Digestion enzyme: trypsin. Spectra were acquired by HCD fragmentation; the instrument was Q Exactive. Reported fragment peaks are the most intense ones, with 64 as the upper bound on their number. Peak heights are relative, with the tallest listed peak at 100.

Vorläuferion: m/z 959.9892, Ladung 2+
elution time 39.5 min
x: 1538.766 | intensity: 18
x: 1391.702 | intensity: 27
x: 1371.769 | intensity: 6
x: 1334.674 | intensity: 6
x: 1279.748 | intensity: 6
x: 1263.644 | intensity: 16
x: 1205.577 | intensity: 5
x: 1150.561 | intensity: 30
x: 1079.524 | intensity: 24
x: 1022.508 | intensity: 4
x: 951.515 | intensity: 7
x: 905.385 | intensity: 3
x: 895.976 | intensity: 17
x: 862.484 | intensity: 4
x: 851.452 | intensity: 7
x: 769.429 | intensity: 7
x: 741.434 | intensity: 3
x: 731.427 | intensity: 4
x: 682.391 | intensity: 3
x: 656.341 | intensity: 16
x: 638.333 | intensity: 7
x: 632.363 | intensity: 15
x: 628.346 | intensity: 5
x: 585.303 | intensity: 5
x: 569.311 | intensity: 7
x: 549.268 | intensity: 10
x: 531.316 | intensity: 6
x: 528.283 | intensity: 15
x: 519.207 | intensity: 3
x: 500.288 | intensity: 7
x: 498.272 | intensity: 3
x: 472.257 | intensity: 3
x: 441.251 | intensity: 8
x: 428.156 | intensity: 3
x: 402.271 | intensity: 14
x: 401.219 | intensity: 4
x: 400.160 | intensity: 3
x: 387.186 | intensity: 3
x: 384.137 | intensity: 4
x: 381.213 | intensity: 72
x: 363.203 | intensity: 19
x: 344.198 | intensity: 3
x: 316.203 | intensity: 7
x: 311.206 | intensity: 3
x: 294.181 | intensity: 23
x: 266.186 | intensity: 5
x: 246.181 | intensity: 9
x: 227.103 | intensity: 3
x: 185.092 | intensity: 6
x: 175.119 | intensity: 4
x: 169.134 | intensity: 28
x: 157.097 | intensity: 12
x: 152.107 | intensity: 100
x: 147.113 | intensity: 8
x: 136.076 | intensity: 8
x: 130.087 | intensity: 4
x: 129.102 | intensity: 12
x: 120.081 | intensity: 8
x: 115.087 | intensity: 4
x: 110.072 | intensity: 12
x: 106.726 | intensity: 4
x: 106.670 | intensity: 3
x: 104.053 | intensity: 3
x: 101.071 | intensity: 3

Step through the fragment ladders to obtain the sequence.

Neutral precursor mass: 1917.964 Da, from m/z 959.9892 at charge 2+.

y-ion ladder, read starting at the C-terminus, from H2O plus a proton (19.018):
y1 147.113: +128.095 = K
y2 246.181: +99.068 = V
y ion 402.271: +156.090 = a gap that may be R, or G + V (this step gives no order)
y ion 531.316: +129.045 = E
y ion 632.363: +101.047 = T
y ion 731.427: +99.064 = V
y ion 1022.508: +291.081 = a gap that may be C(+57.02) + M (this step gives no order)
y ion 1079.524: +57.016 = G
y ion 1150.561: +71.037 = A
y ion 1263.644: +113.083 = L/I
y ion 1334.674: +71.030 = A
y ion 1391.702: +57.028 = G
y ion 1538.766: +147.064 = F
Delta (MH+ - last y): 380.21 = an open gap

From the N-terminus, the b series, with one proton (1.007) as its origin:
b2 185.092: +184.085 = a gap that may be P + S (this step gives no order)
b ion 381.213: +196.121 = a gap that may be P + V (this step gives no order)
b ion 528.283: +147.070 = F
b ion 585.303: +57.020 = G
b ion 656.341: +71.038 = A
b ion 769.429: +113.088 = L/I

What the steps support is {184.085}{196.121}FGALAG{291.081}VTE{156.090}VK; they leave the rest open. Each L may be isoleucine.

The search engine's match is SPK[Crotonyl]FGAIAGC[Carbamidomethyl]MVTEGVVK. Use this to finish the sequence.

SP accounts for the 184.085 gap (calc. 184.085).
K[Crotonyl] accounts for the 196.121 gap (calc. 196.121).
C[Carbamidomethyl]M accounts for the 291.081 gap (calc. 291.071).
GV accounts for the 156.090 gap (calc. 156.090).
Whole peptide: calculated 1917.969 Da, measured 1917.964.

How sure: 99%
Fragment ions:
104.053 → immonium M
120.081 → immonium F
129.102 → y1-H2O+
130.087 → y1-NH3+
147.113 → y1+
157.097 → a2+
185.092 → b2+
246.181 → y2+
266.186 → int PK[Crotonyl]-CO
294.181 → int PK[Crotonyl]
316.203 → int K[Crotonyl]F-CO
344.198 → int K[Crotonyl]F
363.203 → b3-H2O+
381.213 → b3+
387.186 → int VTEG
401.219 → int K[Crotonyl]FG
402.271 → y4+
441.251 → int PK[Crotonyl]F
472.257 → int K[Crotonyl]FGA
498.272 → int PK[Crotonyl]FG
500.288 → a4+
528.283 → b4+
531.316 → y5+
569.311 → int PK[Crotonyl]FGA
585.303 → b5+
628.346 → a6+
632.363 → y6+
638.333 → b6-H2O+
656.341 → b6+
682.391 → int PK[Crotonyl]FGAI
731.427 → y7+
741.434 → a7+
769.429 → b7+
1022.508 → y9+
1079.524 → y10+
1150.561 → y11+
1263.644 → y12+
1334.674 → y13+
1391.702 → y14+
1538.766 → y15+